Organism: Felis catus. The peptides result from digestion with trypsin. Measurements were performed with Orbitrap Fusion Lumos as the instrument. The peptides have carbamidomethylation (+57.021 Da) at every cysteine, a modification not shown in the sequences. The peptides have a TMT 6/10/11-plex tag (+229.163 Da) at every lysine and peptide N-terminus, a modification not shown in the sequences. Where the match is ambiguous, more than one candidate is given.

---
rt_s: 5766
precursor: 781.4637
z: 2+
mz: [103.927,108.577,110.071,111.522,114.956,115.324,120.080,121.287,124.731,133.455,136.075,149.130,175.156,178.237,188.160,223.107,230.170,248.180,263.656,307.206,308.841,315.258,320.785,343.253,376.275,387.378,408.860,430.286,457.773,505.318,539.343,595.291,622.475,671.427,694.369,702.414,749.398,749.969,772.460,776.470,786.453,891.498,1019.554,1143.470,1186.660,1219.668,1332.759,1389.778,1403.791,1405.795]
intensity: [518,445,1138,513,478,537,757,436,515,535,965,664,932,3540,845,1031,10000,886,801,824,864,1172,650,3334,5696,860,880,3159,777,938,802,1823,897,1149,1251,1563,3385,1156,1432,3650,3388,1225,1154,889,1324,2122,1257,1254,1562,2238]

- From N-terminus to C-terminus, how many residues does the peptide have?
  10 amino acid residues.

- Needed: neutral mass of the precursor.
  First m/z − 1.00728, then × 2: 1560.913 Da.

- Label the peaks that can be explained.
  230.17: tag ion | 315.26: a1 | 343.25: b1 | 376.28: y1 | 430.29: b2 | 505.32: y2 | 671.43: b4 | 772.46: parent-H2O++ | 776.47: y5 | 786.45: b5 | 891.50: y6 | 1019.55: y7 | 1186.66: b9 | 1219.67: y9

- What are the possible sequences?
  LSLQDGTLEK (near certain)

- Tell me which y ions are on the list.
  y1, y2, y5, y6, y7 and y9.